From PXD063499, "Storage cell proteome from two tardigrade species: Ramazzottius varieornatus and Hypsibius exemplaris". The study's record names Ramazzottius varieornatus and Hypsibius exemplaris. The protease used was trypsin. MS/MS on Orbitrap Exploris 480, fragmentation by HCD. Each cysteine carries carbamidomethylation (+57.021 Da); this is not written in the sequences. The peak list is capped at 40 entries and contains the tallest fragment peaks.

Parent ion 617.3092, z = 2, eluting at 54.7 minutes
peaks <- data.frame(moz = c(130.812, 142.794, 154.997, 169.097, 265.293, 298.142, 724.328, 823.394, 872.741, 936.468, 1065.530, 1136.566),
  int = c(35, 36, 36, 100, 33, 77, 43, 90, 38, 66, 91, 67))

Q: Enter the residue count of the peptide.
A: Number of residues: 10.

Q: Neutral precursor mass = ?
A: Taking the proton mass 1.00728 off the m/z and then multiplying by 2 gives 1232.604 Da.

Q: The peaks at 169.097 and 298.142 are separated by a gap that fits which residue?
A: The difference is 129.045, which corresponds to glutamate (E), residue mass 129.043.

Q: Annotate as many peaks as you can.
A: 169.097 b2, 1065.530 y8, 823.394 y6, 298.142 b3, 1136.566 y9, 936.468 y7, 724.328 y5

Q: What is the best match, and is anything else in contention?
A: PAELVEYEQR
Probability: 99%

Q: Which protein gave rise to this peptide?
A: Transcription elongation regulator 1 (BV898_12487, A0A1W0WDJ0, Hypsibius exemplaris), residues 209 to 218.